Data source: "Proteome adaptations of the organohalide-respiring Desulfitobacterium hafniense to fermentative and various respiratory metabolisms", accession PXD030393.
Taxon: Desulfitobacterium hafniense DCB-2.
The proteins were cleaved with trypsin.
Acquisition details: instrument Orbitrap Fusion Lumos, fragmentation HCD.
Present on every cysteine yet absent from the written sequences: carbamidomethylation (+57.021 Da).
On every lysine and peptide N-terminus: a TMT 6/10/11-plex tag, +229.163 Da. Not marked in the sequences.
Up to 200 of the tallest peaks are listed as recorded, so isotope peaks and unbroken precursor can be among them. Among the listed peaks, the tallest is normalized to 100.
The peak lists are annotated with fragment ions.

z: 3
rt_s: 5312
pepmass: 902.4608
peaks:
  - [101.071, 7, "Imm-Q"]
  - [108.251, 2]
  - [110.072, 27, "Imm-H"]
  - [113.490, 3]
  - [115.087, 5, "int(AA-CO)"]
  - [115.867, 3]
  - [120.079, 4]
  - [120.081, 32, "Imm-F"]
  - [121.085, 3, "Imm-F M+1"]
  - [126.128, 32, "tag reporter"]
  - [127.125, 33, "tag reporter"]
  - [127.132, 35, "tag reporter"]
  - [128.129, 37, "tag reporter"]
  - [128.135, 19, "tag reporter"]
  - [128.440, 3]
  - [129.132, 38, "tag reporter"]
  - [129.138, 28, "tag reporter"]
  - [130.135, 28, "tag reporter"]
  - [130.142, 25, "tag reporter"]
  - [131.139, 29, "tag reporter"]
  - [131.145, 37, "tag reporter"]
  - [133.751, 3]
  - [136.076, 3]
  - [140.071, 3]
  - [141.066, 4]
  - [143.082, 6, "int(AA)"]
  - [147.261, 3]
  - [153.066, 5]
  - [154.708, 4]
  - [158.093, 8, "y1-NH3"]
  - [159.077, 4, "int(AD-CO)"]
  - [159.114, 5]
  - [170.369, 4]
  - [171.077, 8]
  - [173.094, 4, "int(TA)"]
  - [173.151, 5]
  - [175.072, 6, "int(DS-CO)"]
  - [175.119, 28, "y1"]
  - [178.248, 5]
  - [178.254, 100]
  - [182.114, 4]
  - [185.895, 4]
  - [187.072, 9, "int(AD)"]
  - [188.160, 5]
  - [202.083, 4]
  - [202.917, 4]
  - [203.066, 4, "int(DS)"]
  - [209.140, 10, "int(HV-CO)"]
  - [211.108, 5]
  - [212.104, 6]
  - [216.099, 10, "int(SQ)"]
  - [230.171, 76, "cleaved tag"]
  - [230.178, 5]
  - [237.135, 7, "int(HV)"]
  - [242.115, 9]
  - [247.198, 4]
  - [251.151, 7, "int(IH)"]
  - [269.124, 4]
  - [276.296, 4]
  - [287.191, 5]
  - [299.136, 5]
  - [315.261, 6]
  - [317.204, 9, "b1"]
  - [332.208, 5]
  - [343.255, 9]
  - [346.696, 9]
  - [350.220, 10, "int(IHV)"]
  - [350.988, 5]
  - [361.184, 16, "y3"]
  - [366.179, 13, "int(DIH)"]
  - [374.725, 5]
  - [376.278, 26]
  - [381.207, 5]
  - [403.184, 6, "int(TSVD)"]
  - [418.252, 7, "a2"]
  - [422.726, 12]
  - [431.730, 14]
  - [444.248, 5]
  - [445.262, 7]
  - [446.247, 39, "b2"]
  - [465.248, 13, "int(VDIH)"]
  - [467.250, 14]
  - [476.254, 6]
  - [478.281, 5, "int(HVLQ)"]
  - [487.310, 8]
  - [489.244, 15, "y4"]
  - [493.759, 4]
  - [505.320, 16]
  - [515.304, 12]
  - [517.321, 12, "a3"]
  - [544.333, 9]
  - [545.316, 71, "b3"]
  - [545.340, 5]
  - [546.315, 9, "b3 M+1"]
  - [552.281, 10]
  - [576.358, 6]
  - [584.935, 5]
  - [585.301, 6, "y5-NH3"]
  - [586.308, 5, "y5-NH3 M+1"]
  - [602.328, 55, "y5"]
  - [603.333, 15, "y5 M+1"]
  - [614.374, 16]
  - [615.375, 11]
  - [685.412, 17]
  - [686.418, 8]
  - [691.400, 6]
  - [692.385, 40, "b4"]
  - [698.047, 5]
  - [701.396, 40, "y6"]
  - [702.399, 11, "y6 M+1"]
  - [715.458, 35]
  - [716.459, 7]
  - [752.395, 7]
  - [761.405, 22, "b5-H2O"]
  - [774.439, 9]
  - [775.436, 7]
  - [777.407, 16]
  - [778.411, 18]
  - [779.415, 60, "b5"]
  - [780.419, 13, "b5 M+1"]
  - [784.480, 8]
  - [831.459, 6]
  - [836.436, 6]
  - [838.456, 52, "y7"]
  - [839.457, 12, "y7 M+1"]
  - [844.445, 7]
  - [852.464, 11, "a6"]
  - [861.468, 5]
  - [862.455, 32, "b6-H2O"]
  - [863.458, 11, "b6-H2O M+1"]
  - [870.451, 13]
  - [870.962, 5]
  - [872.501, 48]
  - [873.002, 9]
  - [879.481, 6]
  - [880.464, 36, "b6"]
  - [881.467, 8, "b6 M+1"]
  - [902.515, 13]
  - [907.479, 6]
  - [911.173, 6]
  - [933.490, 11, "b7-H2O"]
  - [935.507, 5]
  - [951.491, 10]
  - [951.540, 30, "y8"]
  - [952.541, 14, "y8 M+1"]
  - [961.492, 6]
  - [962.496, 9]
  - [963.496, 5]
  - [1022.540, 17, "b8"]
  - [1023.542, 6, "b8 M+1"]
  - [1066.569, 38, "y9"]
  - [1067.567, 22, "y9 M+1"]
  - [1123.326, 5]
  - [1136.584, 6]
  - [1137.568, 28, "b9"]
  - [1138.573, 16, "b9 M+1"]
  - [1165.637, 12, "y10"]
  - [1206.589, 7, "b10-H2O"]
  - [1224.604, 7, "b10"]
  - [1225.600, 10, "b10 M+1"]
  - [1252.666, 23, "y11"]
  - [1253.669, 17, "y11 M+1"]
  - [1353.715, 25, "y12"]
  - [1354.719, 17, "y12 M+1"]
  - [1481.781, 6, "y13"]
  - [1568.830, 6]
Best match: SQ[Deamidated]VFSTAADSQTSVDIHVLQGER (firm)
Modifications: deamidation on Q2; Calculated mass: 2704.3507 Da; Matched intensity: 66%; Bonds covered: 20 of 22; Protein match: Chaperone protein DnaK (dnaK, B8FUN4); Organism: Desulfitobacterium hafniense; Precursor neutral mass: 2704.361 Da; Stretches of unproven order: G21-E22